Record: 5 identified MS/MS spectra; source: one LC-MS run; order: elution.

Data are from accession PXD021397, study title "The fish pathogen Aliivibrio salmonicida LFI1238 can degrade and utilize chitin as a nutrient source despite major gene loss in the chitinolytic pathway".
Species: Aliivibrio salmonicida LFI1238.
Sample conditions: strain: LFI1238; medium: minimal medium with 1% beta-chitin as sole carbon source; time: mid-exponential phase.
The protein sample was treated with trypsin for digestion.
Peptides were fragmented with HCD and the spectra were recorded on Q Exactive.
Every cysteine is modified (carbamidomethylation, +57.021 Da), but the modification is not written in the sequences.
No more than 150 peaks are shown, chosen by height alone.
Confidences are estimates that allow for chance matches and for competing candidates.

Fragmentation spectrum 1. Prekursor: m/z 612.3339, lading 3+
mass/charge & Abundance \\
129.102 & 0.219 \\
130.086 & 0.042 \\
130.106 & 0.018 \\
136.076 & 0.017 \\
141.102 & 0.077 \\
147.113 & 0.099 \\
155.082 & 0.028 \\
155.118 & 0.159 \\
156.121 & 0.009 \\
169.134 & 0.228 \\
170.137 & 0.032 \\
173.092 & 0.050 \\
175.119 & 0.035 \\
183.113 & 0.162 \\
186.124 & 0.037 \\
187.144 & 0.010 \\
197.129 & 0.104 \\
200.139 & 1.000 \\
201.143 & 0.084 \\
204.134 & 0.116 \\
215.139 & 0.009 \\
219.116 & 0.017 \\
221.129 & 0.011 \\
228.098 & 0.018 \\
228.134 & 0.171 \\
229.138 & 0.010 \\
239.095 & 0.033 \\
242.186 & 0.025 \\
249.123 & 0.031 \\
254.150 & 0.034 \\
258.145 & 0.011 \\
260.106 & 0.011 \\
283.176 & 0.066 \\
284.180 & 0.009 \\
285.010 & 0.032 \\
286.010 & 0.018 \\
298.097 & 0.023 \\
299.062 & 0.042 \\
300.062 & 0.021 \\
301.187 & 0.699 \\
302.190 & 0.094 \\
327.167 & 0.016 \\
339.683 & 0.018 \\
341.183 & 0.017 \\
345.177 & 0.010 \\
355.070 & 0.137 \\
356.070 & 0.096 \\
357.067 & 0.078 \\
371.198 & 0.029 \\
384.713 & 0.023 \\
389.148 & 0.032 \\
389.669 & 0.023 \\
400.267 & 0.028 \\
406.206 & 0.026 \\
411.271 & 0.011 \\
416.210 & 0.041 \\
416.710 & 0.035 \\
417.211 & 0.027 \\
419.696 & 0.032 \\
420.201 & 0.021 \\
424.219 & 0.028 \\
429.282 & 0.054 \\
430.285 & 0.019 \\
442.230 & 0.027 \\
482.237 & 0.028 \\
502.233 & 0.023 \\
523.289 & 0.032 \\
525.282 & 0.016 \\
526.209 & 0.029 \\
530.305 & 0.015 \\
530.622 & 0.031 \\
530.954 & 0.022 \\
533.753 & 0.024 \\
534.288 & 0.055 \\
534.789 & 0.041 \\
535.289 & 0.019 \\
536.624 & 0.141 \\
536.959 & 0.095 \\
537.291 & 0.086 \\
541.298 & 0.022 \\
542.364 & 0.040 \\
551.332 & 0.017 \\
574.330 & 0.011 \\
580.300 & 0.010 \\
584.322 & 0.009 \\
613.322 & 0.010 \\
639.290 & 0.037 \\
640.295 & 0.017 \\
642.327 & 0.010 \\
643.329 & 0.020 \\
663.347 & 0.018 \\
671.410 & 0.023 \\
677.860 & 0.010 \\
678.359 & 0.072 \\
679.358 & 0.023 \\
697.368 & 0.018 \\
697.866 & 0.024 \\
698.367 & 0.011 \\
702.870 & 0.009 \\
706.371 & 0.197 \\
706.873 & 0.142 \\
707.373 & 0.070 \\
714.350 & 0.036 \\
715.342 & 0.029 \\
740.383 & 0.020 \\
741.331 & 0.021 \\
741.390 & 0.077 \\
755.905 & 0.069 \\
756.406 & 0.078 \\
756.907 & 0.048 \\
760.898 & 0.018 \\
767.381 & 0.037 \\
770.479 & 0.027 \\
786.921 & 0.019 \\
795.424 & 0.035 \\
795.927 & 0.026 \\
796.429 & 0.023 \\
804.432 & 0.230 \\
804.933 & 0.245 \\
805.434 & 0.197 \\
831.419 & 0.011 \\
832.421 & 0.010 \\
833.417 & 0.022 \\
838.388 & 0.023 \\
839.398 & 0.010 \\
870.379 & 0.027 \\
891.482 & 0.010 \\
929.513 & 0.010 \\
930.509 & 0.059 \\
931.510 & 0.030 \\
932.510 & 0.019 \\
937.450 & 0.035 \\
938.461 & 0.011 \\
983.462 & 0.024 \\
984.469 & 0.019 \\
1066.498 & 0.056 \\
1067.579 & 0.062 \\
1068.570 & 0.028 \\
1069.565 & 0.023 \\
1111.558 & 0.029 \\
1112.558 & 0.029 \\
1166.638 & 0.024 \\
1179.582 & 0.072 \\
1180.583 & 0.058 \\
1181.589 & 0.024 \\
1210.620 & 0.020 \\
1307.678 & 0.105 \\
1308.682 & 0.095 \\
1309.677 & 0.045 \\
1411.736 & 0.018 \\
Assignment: NIPVGSTVHCVELKPGK (almost certain, 99%)
Organism: Aliivibrio salmonicida
Ions assigned: 129.102 (y1-H2O); 130.086 (y1-NH3); 130.106 (y1-H2O isotope); 147.113 (y1); 155.082 (int PG); 169.134 (int PV-CO); 170.137 (int PV-CO isotope); 186.124 (y2-H2O); 197.129 (int PV); 200.139 (a2); 201.143 (a2 isotope); 204.134 (y2); 228.134 (b2); 229.138 (b2 isotope); 242.186 (int LK); 254.150 (int PVG); 260.106 (int CV); 283.176 (y3-H2O); 284.180 (y3-H2O isotope); 298.097 (int HC); 301.187 (y3); 302.190 (y3 isotope); 341.183 (int PVGS); 345.177 (int VGST); 389.148 (int CVE); 411.271 (y4-H2O); 429.282 (y4); 430.285 (y4 isotope); 442.230 (int PVGST); 502.233 (int CVEL); 525.282 (y9-H2O^2); 526.209 (int HCVE); 534.288 (y9^2); 534.789 (y9^2 isotope); 535.289 (y9^2 2nd isotope); 536.624 (y15^3); 536.959 (y15^3 isotope); 537.291 (y15^3 2nd isotope); 541.298 (int PVGSTV); 542.364 (y5); 671.410 (y6); 677.860 (y12^2); 697.368 (y13-H2O^2); 697.866 (y13-NH3^2); 698.367 (y13-NH3^2 isotope); 706.371 (y13^2); 706.873 (y13^2 isotope); 707.373 (y13^2 2nd isotope); 755.905 (y14^2); 756.406 (y14^2 isotope); 756.907 (y14^2 2nd isotope); 770.479 (y7); 795.424 (y15-H2O^2); 795.927 (y15-H2O^2 isotope); 796.429 (y15-H2O^2 2nd isotope); 804.432 (y15^2); 804.933 (y15^2 isotope); 805.434 (y15^2 2nd isotope); 930.509 (y8); 931.510 (y8 isotope); 932.510 (y8 2nd isotope); 1166.638 (y10); 1411.736 (y13)

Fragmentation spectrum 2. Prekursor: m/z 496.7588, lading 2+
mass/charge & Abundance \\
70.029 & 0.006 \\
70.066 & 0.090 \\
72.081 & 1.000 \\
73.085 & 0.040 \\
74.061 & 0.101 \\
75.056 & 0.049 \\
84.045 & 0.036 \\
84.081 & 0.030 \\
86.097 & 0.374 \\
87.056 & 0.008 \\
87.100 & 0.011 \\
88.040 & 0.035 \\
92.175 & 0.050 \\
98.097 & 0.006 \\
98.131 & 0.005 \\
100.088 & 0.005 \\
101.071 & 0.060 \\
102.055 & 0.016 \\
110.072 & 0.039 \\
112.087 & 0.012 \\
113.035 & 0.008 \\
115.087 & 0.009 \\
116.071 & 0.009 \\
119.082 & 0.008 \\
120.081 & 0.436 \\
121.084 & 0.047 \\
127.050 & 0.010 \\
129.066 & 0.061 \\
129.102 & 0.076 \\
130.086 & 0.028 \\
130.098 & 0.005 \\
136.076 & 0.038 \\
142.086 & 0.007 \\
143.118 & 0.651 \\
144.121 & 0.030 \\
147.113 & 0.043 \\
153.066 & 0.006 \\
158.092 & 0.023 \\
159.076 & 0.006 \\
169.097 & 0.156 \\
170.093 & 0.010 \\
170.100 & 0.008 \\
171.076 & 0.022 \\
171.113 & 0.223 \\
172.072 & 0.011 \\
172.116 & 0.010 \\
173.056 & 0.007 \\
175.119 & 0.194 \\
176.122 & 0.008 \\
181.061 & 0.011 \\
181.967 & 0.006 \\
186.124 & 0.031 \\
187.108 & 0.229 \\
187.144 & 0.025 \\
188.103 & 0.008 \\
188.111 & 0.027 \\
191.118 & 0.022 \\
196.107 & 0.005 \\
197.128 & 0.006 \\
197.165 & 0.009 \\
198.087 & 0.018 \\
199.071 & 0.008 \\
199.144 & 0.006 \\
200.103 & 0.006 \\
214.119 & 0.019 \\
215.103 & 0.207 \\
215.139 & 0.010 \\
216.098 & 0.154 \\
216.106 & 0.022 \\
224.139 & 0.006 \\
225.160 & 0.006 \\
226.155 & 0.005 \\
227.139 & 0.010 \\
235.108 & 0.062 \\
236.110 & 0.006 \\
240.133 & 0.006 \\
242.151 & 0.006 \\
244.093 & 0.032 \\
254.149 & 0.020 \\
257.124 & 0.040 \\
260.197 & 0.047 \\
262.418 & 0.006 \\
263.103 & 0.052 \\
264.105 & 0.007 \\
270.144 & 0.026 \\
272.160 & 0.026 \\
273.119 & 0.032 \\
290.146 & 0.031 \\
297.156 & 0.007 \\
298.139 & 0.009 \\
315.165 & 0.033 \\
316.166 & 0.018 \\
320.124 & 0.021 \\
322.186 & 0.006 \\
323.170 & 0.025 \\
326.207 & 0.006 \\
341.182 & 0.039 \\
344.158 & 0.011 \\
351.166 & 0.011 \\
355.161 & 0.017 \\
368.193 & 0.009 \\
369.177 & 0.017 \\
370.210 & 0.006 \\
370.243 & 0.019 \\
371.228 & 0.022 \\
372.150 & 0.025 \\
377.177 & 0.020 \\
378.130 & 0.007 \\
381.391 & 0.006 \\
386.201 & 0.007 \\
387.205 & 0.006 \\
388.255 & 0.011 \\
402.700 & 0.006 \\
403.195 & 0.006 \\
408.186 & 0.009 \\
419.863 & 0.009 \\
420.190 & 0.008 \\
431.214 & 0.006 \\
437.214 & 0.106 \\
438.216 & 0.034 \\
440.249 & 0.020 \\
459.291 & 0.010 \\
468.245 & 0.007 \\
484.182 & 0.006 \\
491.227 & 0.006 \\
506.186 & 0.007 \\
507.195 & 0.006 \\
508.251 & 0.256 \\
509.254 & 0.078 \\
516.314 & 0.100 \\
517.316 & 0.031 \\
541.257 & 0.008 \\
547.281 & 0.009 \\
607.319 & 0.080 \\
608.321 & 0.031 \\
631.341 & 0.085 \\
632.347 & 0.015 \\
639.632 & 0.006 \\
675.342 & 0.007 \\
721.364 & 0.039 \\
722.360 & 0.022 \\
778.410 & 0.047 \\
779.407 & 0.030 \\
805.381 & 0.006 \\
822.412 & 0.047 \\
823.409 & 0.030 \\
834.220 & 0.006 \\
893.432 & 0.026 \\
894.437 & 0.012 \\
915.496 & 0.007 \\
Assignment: GITNVAFDR (highly likely, 90%)
Organism: Aliivibrio salmonicida
Ions assigned: 72.081 (Imm-V); 73.085 (Imm-V isotope); 74.061 (Imm-T); 86.097 (Imm-L/I); 87.056 (Imm-N); 87.100 (Imm-L/I isotope); 88.040 (Imm-D); 112.087 (Imm-R-NH3); 120.081 (Imm-F); 121.084 (Imm-F isotope); 143.118 (a2); 144.121 (a2 isotope); 158.092 (y1-NH3); 171.113 (b2); 172.116 (b2 isotope); 175.119 (y1); 176.122 (y1 isotope); 186.124 (int NV-CO); 187.144 (int IT-CO); 188.103 (int TN-CO); 197.128 (int IT-H2O); 198.087 (int TN-H2O); 214.119 (int NV); 215.139 (int IT); 216.098 (int TN); 235.108 (int FD-CO); 236.110 (int FD-CO isotope); 254.149 (b3-H2O); 263.103 (int FD); 264.105 (int FD isotope); 272.160 (b3); 273.119 (y2-NH3); 290.146 (y2); 297.156 (int TNV-H2O); 315.165 (int TNV); 368.193 (b4-H2O); 369.177 (b4-NH3); 386.201 (b4); 402.700 (y7-H2O^2); 403.195 (y7-NH3^2); 420.190 (y3-NH3); 437.214 (y3); 438.216 (y3 isotope); 491.227 (y4-NH3); 508.251 (y4); 509.254 (y4 isotope); 607.319 (y5); 608.321 (y5 isotope); 721.364 (y6); 805.381 (y7-NH3); 822.412 (y7); 823.409 (y7 isotope)
Looks chimeric with: VDFDGAQLK/2 at m/z 496.76, with 147.113 (y1); 215.103 (b2); 260.197 (y2); 388.255 (y3); 459.291 (y4); 516.314 (y5); 631.341 (y6); 778.410 (y7); 893.432 (y8)

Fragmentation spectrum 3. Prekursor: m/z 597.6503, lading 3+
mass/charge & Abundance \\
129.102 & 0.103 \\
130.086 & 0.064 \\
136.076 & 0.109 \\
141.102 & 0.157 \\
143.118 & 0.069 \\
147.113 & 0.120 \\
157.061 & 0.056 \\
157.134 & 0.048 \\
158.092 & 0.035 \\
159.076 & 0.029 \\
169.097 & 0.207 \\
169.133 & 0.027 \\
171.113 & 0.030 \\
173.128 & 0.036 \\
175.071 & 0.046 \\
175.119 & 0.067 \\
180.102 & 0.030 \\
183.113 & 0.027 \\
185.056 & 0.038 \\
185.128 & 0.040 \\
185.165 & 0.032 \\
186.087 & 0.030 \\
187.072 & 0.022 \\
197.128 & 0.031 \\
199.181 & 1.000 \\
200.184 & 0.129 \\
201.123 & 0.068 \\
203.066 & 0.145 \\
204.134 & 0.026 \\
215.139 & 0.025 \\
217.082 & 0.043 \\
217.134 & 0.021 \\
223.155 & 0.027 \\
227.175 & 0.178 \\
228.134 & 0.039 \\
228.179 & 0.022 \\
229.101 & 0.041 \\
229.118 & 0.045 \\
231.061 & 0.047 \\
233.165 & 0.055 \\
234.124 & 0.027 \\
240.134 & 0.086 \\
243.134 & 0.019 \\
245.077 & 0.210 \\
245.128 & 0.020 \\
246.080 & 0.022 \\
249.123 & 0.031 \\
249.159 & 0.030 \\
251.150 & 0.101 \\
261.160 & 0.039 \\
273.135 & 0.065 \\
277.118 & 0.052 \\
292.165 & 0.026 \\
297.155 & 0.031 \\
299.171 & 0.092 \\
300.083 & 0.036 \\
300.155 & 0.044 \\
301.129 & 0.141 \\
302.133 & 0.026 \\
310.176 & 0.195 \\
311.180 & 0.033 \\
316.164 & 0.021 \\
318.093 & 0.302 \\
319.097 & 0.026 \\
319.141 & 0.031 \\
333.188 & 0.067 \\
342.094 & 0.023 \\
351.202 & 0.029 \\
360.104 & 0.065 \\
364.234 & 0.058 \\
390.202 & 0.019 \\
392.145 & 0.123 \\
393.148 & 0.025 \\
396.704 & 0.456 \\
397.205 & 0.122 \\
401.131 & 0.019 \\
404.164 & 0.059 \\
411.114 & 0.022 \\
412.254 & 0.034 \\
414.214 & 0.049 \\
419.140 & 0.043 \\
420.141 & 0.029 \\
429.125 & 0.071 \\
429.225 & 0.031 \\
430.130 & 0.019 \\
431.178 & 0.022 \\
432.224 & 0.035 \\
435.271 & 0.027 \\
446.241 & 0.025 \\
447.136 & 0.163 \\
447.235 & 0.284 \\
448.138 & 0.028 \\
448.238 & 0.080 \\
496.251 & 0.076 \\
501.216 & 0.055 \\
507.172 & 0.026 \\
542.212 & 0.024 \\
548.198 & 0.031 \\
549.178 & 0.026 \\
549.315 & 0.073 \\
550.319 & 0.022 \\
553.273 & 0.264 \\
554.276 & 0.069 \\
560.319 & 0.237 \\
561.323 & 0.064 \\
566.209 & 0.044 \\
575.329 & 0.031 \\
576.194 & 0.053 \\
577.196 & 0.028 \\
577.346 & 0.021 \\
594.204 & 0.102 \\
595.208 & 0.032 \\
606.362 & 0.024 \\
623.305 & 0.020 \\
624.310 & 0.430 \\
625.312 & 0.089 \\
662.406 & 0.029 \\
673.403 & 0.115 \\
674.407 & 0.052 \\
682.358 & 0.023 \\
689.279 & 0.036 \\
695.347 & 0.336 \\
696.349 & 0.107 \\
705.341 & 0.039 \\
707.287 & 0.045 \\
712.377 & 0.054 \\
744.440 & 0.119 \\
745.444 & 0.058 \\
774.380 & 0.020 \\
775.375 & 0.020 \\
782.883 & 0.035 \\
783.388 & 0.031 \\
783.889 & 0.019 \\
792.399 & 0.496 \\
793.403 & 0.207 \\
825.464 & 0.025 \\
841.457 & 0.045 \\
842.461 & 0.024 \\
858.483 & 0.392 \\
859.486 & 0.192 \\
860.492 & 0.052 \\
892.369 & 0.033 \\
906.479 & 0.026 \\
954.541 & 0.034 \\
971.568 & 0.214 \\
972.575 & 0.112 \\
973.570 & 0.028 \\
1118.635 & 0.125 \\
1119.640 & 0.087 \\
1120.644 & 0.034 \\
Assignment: LISDDEFINAILHYK (almost certain, 99%)
Organism: Aliivibrio salmonicida
Ions assigned: 129.102 (y1-H2O); 130.086 (y1-NH3); 136.076 (Imm-Y); 147.113 (y1); 199.181 (a2); 200.184 (a2 isotope); 227.175 (b2); 228.179 (b2 isotope); 292.165 (y2-H2O); 299.171 (int INA); 300.083 (int SDD-H2O); 310.176 (y2); 311.180 (y2 isotope); 318.093 (int SDD); 319.097 (int SDD isotope); 342.094 (int DDE-H2O); 360.104 (int DDE); 364.234 (int ILH); 390.202 (int EFI); 392.145 (int DEF); 393.148 (int DEF isotope); 412.254 (int INAI); 414.214 (int LHY); 429.225 (y3-H2O); 431.178 (int ISDD); 435.271 (int AILH); 446.241 (int FINA); 447.136 (int SDDE); 447.235 (y3); 448.138 (int SDDE isotope); 448.238 (y3 isotope); 507.172 (int DDEF); 560.319 (y4); 561.323 (y4 isotope); 673.403 (y5); 674.407 (y5 isotope); 744.440 (y6); 745.444 (y6 isotope); 782.883 (y13^2); 783.388 (y13^2 isotope); 783.889 (y13^2 2nd isotope); 841.457 (y7-NH3); 842.461 (y7-NH3 isotope); 858.483 (y7); 859.486 (y7 isotope); 860.492 (y7 2nd isotope); 954.541 (y8-NH3); 971.568 (y8); 972.575 (y8 isotope); 973.570 (y8 2nd isotope); 1118.635 (y9); 1119.640 (y9 isotope); 1120.644 (y9 2nd isotope)

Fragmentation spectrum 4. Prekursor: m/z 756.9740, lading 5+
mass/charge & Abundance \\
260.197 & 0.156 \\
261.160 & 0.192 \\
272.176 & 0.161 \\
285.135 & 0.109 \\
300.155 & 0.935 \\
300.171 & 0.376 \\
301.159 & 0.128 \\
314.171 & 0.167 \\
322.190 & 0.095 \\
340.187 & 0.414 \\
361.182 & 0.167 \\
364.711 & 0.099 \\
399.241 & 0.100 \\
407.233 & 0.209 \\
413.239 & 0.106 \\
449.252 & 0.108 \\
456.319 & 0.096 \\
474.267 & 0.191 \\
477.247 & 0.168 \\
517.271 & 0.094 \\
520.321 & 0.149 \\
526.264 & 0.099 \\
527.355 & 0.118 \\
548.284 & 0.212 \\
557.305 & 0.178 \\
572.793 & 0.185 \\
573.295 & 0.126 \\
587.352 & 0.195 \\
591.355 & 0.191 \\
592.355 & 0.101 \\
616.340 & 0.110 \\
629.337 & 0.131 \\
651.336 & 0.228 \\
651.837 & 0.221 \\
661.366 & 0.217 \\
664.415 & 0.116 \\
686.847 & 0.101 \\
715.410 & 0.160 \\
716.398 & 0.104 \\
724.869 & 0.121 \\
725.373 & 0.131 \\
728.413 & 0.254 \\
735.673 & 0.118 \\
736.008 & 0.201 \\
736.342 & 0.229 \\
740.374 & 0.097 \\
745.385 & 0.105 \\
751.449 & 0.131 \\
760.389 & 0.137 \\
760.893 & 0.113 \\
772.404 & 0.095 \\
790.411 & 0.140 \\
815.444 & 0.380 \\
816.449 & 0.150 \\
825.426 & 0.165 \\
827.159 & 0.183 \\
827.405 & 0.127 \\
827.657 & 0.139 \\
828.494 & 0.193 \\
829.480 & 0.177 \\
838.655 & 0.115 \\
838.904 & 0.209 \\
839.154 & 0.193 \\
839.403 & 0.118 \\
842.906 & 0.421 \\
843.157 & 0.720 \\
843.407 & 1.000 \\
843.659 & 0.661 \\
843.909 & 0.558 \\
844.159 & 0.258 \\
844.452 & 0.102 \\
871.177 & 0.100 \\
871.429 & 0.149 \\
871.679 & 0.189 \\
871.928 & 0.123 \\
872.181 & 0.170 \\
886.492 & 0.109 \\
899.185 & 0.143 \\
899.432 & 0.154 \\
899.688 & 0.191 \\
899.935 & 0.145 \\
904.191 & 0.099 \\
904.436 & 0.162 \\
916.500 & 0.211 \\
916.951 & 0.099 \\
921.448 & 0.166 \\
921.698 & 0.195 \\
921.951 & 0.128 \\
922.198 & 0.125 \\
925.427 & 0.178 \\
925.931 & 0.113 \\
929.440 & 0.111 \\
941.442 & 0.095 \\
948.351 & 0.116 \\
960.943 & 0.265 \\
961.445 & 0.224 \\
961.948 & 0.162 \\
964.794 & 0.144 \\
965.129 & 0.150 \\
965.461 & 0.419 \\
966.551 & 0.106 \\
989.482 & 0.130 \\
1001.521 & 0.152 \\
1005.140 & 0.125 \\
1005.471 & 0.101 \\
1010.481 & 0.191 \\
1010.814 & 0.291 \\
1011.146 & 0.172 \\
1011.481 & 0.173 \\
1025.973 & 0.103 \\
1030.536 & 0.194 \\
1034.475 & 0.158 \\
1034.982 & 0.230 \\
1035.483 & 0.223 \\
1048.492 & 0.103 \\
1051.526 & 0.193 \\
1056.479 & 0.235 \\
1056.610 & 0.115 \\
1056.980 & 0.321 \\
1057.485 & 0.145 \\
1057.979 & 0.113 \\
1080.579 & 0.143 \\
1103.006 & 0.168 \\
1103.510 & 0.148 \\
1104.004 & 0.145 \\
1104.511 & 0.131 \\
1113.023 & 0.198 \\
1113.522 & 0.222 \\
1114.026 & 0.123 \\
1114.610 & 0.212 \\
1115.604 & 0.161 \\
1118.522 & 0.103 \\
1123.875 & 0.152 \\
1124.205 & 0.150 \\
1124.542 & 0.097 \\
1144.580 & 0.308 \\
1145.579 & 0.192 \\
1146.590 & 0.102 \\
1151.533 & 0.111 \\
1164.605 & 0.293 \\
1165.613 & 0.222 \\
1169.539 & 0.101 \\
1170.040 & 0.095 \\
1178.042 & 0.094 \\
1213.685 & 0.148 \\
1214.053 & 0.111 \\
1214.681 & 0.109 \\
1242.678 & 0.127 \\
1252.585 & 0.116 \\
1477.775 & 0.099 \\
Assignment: VAELPELHAINEFIHFACTSEDINNTSHALM(+15.99)LK (almost certain, 99%)
Organism: Aliivibrio salmonicida
Ions assigned: 260.197 (y2); 300.155 (b3); 301.159 (b3 isotope); 314.171 (int AEL); 322.190 (int LHA); 340.187 (int ELP); 364.711 (y6^2); 407.233 (y3); 413.239 (b4); 456.319 (y4-CH4SO); 477.247 (int PELH); 520.321 (y4); 527.355 (y5-CH4SO); 548.284 (int PELHA); 572.793 (y10^2); 573.295 (y10^2 isotope); 591.355 (y5); 592.355 (y5 isotope); 629.337 (y11^2); 661.366 (int PELHAI); 664.415 (y6-CH4SO); 686.847 (y12^2); 728.413 (y6); 735.673 (y19^3); 736.008 (y19^3 isotope); 736.342 (y19^3 2nd isotope); 751.449 (y7-CH4SO); 815.444 (y7); 816.449 (y7 isotope); 916.500 (y8); 925.427 (y16^2); 925.931 (y16^2 isotope); 960.943 (y17^2); 961.445 (y17^2 isotope); 961.948 (y17^2 2nd isotope); 964.794 (y25^3); 965.129 (y25^3 isotope); 965.461 (y25^3 2nd isotope); 989.482 (b26^3); 1010.481 (y26^3); 1010.814 (y26^3 isotope); 1011.146 (y26^3 2nd isotope); 1011.481 (y26^3 3rd isotope); 1025.973 (y18-NH3^2); 1030.536 (y9); 1034.475 (y18^2); 1034.982 (y18^2 isotope); 1035.483 (y18^2 2nd isotope); 1080.579 (y10-CH4SO); 1103.006 (y19^2); 1103.510 (y19^2 isotope); 1104.004 (y19^2 2nd isotope); 1104.511 (y19^2 3rd isotope); 1144.580 (y10); 1145.579 (y10 isotope); 1146.590 (y10 2nd isotope)

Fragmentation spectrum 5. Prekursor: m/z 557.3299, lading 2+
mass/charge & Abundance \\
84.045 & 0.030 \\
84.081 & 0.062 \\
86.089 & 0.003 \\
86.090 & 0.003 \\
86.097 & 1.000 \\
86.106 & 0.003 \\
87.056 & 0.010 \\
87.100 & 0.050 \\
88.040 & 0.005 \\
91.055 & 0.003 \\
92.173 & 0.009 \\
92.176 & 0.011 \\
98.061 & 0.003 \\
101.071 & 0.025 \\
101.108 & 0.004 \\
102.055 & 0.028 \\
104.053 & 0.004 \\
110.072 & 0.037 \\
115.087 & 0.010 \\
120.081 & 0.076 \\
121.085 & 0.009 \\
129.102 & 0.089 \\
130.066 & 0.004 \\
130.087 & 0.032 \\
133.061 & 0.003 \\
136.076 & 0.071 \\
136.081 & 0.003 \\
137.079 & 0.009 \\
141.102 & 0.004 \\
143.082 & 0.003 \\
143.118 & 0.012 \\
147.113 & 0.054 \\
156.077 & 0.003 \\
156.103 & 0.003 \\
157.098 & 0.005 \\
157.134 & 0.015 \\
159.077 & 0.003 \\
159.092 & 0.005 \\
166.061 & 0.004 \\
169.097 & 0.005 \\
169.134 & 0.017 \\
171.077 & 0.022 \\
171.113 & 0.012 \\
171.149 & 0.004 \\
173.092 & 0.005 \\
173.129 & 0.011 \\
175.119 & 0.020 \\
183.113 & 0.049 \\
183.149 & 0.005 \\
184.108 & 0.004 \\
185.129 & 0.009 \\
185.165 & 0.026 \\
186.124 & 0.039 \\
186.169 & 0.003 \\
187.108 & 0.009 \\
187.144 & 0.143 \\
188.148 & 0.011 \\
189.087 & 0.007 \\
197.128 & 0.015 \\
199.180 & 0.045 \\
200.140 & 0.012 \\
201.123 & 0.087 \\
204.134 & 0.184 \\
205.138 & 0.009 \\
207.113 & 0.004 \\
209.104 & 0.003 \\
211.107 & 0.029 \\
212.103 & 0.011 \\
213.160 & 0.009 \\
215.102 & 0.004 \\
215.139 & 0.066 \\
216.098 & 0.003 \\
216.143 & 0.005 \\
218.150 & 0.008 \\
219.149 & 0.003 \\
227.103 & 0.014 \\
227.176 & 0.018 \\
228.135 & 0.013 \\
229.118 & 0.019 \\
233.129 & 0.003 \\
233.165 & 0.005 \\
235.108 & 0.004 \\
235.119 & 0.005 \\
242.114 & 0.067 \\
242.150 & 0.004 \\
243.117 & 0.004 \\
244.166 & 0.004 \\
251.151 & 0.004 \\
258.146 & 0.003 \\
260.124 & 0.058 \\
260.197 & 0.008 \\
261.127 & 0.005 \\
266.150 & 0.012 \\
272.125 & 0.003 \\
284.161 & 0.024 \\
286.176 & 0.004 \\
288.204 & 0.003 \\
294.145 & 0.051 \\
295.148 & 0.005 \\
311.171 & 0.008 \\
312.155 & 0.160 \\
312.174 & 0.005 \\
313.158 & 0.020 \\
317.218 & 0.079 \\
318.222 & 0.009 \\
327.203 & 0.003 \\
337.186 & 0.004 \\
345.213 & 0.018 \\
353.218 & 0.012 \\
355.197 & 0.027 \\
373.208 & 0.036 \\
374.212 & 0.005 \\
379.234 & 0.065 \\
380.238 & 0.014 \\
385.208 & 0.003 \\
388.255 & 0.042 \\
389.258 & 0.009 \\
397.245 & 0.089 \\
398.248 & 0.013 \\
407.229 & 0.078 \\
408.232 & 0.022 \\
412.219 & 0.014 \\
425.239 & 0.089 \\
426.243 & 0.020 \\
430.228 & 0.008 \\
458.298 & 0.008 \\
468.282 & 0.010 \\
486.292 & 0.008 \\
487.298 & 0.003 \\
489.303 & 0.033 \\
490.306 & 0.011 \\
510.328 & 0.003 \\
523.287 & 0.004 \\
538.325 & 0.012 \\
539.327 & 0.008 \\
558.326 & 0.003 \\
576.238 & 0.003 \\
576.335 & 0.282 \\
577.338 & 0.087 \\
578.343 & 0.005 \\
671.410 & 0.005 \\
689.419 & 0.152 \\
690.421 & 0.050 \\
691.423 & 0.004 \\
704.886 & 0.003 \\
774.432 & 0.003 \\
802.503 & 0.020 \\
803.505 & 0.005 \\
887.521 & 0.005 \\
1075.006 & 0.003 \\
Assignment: (-17.03)-QVTLISTALGK (almost certain, 99%)
Organism: Aliivibrio salmonicida
Ions assigned: 84.045 (a1); 84.081 (Imm-K-NH3); 86.097 (Imm-L/I); 87.100 (Imm-L/I isotope); 101.071 (Imm-Q); 101.108 (Imm-K); 129.102 (y1-H2O); 130.087 (y1-NH3); 143.118 (int LG-CO); 147.113 (y1); 157.134 (int AL-CO); 171.077 (int ST-H2O); 171.113 (int LG); 173.092 (int TA); 173.129 (int VT-CO); 183.113 (a2); 185.129 (int AL); 186.124 (y2-H2O); 187.108 (y2-NH3); 187.144 (int TL-CO); 188.148 (int TL-CO isotope); 189.087 (int ST); 197.128 (int TL-H2O); 199.180 (int LI-CO); 201.123 (int VT); 204.134 (y2); 205.138 (y2 isotope); 211.107 (b2); 215.139 (int TL); 216.143 (int TL isotope); 227.176 (int LI); 242.114 (int STA-H2O); 242.150 (int ALG); 243.117 (int STA-H2O isotope); 260.124 (int STA); 261.127 (int STA isotope); 284.161 (a3); 286.176 (int TAL); 294.145 (b3-H2O); 295.148 (b3-H2O isotope); 312.155 (b3); 313.158 (b3 isotope); 317.218 (y3); 318.222 (y3 isotope); 345.213 (y7^2); 373.208 (int ISTA); 374.212 (int ISTA isotope); 388.255 (y4); 389.258 (y4 isotope); 397.245 (a4); 398.248 (a4 isotope); 407.229 (b4-H2O); 408.232 (b4-H2O isotope); 425.239 (b4); 426.243 (b4 isotope); 489.303 (y5); 490.306 (y5 isotope); 510.328 (a5); 538.325 (b5); 539.327 (b5 isotope); 576.335 (y6); 577.338 (y6 isotope); 578.343 (y6 2nd isotope); 671.410 (y7-H2O); 689.419 (y7); 690.421 (y7 isotope); 691.423 (y7 2nd isotope); 802.503 (y8); 803.505 (y8 isotope)